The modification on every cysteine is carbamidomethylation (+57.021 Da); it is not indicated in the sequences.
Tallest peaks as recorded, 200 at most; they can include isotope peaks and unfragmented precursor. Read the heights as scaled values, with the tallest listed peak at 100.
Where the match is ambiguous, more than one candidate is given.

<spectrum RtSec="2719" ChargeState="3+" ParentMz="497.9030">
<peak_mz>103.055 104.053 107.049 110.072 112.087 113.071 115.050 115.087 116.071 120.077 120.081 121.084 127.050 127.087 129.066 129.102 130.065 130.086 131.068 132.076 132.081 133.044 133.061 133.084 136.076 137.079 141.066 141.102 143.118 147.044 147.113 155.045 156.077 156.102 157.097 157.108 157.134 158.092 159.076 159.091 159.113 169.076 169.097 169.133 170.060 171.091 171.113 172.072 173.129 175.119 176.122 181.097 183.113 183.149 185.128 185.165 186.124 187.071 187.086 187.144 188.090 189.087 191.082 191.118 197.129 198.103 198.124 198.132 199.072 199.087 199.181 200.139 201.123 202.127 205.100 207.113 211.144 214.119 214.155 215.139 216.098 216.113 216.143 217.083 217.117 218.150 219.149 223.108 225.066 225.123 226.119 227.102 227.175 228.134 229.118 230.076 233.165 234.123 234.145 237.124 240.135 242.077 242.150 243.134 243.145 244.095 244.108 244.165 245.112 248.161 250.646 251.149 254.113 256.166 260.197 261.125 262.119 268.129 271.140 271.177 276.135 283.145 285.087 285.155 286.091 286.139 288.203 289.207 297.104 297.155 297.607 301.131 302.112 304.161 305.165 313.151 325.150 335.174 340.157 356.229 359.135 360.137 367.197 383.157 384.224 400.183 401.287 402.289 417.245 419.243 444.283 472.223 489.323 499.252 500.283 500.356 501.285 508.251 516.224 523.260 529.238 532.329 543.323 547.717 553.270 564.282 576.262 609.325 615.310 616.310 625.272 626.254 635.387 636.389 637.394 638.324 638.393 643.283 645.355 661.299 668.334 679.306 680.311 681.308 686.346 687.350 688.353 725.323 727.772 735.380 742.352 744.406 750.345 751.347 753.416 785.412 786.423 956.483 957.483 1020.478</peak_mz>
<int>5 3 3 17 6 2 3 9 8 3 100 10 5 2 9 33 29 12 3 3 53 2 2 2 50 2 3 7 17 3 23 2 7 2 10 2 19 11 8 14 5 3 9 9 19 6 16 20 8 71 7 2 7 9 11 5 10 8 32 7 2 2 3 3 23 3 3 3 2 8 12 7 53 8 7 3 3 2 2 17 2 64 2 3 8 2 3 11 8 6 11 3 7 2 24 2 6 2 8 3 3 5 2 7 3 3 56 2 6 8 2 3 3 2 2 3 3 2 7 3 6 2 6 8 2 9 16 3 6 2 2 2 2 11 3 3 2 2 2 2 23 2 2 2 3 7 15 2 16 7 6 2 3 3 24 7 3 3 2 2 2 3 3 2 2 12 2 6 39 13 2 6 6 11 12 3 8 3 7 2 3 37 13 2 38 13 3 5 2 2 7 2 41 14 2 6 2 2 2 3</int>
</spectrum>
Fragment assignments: 175.119 (y(1) +R) | 304.161 (y(2) +E) | 417.245 (y(3) +L) | 564.282 (y(4) +M(+15.99)) | 679.306 (y(5) +D) | 340.157 (y(5)(2+)) | 750.345 (y(6) +A) | 1020.478 (y(9) +GNV) | 244.108 (b(2) +GW) | 359.135 (b(3) +D) | 472.223 (b(4) +L) | 529.238 (b(5) +G) | 643.283 (b(6) +N) | 742.352 (b(7) +V) | 157.108 (y(1)-H2O) | 158.092 (y(1)-NH3) | 500.283 (y(4)-CH4SO) | 615.310 (y(5)-CH4SO) | 661.299 (y(5)-H2O) | 686.346 (y(6)-CH4SO) | 785.412 (y(7)-CH4SO) | 956.483 (y(9)-CH4SO) | 625.272 (b(6)-H2O) | 626.254 (b(6)-NH3) | 725.323 (b(7)-NH3) | 216.113 (a(2)) | 271.140 (internal GNV) | 285.155 (internal LGN) | 286.139 (internal DLG) | 384.224 (internal LGNV) | 400.183 (internal DLGN) | 104.053 (imm(M)) | 112.087 (imm(R-NH3)) | 159.091 (imm(W)) | 176.122 (y(1)+i) | 217.117 (a(2)+i) | 245.112 (b(2)+i) | 305.165 (y(2)+i) | 360.137 (b(3)+i) | 501.285 (y(4)-CH4SO+i) | 616.310 (y(5)-CH4SO+i) | 680.311 (y(5)+i) | 687.350 (y(6)-CH4SO+i) | 688.353 (y(6)-CH4SO+2i) | 751.347 (y(6)+i) | 786.423 (y(7)-CH4SO+i) | 957.483 (y(9)-CH4SO+i)
Candidate sequences:
* GWDLGNVADM(+15.99)LER (confident)
Chemical formula: C63H98N18O22S | Theoretical neutral mass: 1490.6824 Da | Mass error: +3.2 ppm | Bond coverage: 11 of 12 | Source protein: DNA gyrase subunit A (gyrA, B6EN41) | Taxon: Aliivibrio salmonicida | Precursor neutral mass: 1490.687 Da | Order not shown by the fragments: G1-W2

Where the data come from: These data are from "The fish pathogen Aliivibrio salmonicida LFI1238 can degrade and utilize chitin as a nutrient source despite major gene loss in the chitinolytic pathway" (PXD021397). Material from Aliivibrio salmonicida LFI1238 was analysed. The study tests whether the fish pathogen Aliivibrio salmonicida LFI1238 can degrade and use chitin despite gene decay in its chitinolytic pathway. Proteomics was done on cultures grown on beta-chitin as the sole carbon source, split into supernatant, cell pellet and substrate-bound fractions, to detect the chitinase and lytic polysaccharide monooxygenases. The proteins had been digested by trypsin. Recorded with HCD fragmentation (instrument: Q Exactive).